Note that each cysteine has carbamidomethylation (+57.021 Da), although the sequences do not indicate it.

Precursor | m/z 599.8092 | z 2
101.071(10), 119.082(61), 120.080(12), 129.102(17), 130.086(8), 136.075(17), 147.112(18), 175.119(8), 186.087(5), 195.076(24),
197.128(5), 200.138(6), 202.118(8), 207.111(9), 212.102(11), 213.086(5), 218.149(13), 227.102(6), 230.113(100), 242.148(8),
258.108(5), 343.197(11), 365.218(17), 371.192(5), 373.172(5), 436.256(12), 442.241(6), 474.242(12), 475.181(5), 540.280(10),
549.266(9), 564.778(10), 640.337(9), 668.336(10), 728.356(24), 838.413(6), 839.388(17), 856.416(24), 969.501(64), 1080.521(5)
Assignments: 101.071 = imm Q, 120.080 = imm F, 129.102 = y1-H2O, 130.086 = y1-NH3, 136.075 = imm Y, 147.112 = y1, 200.138 = y2-H2O, 202.118 = a2, 212.102 = b2-H2O, 213.086 = b2-NH3, 218.149 = y2, 230.113 = b2, 242.148 = internal QL, 258.108 = internal QE, 343.197 = b3, 365.218 = y3, 371.192 = internal LQE, 436.256 = y4, 540.280 = y9-H2O++, 728.356 = y6, 838.413 = y7-H2O, 839.388 = y7-NH3, 856.416 = y7, 969.501 = y8
Candidate: TQLQEYAFAK
Confidence in the match: 99%
Modified residues: none; Theoretical neutral mass: 1197.6030 Da; Precursor mass error: +0.7 ppm; Backbone bonds with an ion: 7 of 9; Observed mass: 1197.604 Da; Residues the ladder does not order: T1-Q2, E5-Y6

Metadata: Species: Marchantia polymorpha. Sample details: run type: fraction series; material: thallus with rhizoids; pooled conditions: Tak-1, Tak-2, Mpfer-1, Mpmri-1; extract: strong cation exchange fractionation; fraction: SCX fraction 6. Digestion of the proteins employed trypsin. Instrument and fragmentation method: Q Exactive Plus, HCD.